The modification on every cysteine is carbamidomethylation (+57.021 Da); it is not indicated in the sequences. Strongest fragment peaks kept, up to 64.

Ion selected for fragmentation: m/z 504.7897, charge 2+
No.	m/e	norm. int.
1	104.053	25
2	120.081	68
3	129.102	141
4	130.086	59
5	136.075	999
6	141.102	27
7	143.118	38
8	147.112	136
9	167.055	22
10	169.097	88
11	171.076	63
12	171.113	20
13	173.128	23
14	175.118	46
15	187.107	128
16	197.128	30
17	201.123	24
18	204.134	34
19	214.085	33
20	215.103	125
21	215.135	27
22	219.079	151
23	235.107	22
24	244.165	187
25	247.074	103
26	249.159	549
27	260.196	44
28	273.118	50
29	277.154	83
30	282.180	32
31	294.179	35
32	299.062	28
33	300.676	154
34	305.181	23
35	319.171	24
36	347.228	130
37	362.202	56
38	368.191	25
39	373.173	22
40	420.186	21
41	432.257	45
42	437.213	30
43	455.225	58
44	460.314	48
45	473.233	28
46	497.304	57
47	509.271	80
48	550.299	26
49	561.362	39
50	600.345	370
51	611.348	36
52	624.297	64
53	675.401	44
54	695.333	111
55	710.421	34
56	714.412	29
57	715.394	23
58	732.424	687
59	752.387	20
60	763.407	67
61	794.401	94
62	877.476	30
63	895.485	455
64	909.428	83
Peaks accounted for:
147.11 y1
260.20 y2
347.23 y3
460.31 y4
561.36 y5
675.40 y6
732.42 y7
895.49 y8
277.15 b2
129.10 y1-H2O
130.09 y1-NH3
714.41 y7-H2O
715.39 y7-NH3
877.48 y8-H2O
249.16 a2
173.13 internal LS-CO
201.12 internal LS
273.12 internal GNT
136.08 immonium Y
Top candidate: IYGNTLSIK [99%]
Formula: C46H77N11O14 | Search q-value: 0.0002 | Protein's organism: Marchantia polymorpha | Measured neutral mass: 1007.565 Da
Probably mixed in: VDVADFGTGK (2+, m/z 504.75): y2 204.13, b2 215.10, y3 305.18, y4 362.20, y5 509.27, y6 624.30, y7 695.33, y8 794.40, y9 909.43

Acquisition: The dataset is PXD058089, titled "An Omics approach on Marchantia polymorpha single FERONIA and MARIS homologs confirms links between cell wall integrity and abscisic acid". Species of origin: Marchantia polymorpha. Conditions of this sample: run type: fraction series; material: thallus with rhizoids; pooled conditions: Tak-1, Tak-2, Mpfer-1, Mpmri-1; extract: strong cation exchange fractionation; fraction: SCX fraction 5. The digest was prepared with trypsin. MS/MS on Q Exactive Plus, fragmentation by HCD.